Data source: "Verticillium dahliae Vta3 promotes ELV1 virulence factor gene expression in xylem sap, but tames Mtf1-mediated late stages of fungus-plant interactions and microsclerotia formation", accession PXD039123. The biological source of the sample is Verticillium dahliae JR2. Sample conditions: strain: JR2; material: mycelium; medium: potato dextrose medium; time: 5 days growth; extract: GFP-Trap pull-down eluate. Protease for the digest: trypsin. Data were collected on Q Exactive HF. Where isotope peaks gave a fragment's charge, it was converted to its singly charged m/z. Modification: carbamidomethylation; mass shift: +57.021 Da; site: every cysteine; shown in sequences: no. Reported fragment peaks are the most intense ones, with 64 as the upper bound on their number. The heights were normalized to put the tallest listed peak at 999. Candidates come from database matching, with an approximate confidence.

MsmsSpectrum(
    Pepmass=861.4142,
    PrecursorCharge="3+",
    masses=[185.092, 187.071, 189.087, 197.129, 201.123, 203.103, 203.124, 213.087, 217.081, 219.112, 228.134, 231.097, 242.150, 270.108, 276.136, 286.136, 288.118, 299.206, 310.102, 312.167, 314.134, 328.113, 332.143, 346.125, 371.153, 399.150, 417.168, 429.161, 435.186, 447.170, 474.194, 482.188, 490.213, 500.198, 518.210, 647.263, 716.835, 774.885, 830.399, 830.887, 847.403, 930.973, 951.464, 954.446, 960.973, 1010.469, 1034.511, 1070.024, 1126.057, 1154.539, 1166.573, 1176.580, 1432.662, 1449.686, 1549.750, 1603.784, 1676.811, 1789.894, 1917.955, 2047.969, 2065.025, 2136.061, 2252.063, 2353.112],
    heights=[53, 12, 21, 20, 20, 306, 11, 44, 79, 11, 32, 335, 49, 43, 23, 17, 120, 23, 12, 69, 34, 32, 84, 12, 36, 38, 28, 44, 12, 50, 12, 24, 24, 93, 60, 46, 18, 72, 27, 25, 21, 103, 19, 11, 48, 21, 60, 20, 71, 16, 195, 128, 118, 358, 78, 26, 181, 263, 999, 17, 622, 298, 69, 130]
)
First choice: TETDAFGALQVPADRYWGAQTER (99%)
Modified residues: none
Mass error: +0.4 ppm
Intensity explained: 85%
Source protein: fumarate hydratase (BJF96_g5367, A0A2J8D115)
Position in protein: 47-69
Identified fragments:
187.07 → int DA
189.09 → int TD-CO
197.13 → int VP
203.10 → a2
213.09 → b2-H2O
217.08 → int TD
219.11 → int AF
228.13 → int QV
231.10 → b2
242.15 → int LQ
270.11 → int TDA-H2O
276.14 → int AFG
288.12 → int TDA
314.13 → b3-H2O
328.11 → int ETD-H2O
332.14 → b3
346.13 → int ETD
429.16 → b4-H2O
435.19 → int TDAF
447.17 → b4
490.21 → a5
500.20 → b5-H2O
518.21 → b5
647.26 → b6-H2O
716.84 → y12-NH3 2+
774.89 → y13 2+
830.40 → y14-NH3 2+
847.40 → y7
930.97 → y16 2+
1010.47 → y8
1126.06 → y20 2+
1166.57 → y9
1176.58 → y21 2+
1432.66 → y12-NH3
1449.69 → y12
1676.81 → y14
1789.89 → y15
1917.96 → y17
2065.03 → y18
2136.06 → y19